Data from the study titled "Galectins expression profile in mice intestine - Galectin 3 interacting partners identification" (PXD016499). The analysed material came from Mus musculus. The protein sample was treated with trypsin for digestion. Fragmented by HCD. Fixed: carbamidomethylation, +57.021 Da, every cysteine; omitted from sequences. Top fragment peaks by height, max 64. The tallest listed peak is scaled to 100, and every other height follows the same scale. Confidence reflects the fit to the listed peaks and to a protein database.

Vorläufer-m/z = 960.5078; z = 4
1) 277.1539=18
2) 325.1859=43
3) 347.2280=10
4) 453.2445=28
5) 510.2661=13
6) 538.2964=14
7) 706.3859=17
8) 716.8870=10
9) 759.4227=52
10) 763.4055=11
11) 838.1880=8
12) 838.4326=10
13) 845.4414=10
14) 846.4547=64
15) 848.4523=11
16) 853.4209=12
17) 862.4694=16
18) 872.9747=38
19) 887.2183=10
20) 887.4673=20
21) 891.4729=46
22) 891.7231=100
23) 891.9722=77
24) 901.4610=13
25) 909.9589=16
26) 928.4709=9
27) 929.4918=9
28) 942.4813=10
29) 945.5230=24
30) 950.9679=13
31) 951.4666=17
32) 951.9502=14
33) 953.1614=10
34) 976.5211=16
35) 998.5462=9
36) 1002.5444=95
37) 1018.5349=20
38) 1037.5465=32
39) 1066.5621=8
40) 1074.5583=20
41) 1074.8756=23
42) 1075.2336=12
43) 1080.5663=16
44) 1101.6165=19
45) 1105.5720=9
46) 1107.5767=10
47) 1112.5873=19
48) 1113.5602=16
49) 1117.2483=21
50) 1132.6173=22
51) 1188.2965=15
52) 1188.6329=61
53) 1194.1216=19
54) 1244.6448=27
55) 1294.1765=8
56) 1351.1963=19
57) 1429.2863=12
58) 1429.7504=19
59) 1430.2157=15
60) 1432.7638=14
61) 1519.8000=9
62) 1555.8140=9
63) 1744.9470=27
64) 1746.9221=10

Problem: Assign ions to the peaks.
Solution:
347.23,y3
759.42,y7
846.45,y8
945.52,y9
1002.54,y10
1101.62,y11
1188.63,y12
1432.76,y14
716.89,y14 2+
1519.80,y15
1744.95,y17
872.97,y17 2+
1112.59,y22 2+
1194.12,y23 2+
1244.64,y24 2+
1294.18,y25 2+
1351.20,y26 2+
953.16,y28 3+
1018.53,y30 3+
1555.81,y31 2+
1037.55,y31 3+
1188.30,y35 3+
891.47,y35 4+
277.15,b2
325.19,int. PVQ
453.24,int. PVQQ
510.27,int. PVQQG
891.72,y35 4+ M+1
891.97,y35 4+ M+2

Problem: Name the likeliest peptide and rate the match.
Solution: YIPVQQGPVGVNVTYGGDHIPKSPFSVGVSPSLDLSK 99%